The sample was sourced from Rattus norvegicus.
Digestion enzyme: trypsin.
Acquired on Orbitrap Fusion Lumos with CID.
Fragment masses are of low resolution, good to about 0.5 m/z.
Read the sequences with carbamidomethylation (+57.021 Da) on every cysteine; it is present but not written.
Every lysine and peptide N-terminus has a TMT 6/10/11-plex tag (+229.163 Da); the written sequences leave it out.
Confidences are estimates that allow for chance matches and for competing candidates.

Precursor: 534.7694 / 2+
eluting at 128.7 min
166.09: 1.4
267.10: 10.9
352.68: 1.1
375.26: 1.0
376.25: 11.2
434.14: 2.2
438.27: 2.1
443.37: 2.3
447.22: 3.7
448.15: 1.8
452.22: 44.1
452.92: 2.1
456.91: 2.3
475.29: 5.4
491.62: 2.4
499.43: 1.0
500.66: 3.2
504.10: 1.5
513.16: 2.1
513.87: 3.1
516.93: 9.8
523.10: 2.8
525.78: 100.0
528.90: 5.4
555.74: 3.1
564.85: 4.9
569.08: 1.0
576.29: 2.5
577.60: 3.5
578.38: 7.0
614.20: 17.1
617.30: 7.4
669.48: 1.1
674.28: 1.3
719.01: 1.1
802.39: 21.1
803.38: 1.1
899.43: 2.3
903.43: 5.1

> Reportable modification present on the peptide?
No, none to report.

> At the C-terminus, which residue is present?
Phenylalanine, F.

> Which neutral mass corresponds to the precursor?
1067.524 Da, the result of (m/z minus 1.00728) times 2.

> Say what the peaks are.
166.09 y(1) +F, 267.10 y(2) +T, 452.22 y(4) +GQ, 617.30 b(3) +NCI, 674.28 b(4) +G, 802.39 b(5) +Q, 903.43 b(6) +T, 434.14 y(4)-H2O, 525.78 p-H2O++, 803.38 b(5) isotope

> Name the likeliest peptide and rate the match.
NCIGQTF
Estimated confidence: 90%

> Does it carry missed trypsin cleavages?
No missed cleavages.

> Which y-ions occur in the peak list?
y1, y2 and y4.

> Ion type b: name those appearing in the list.
b3, b4, b5 and b6.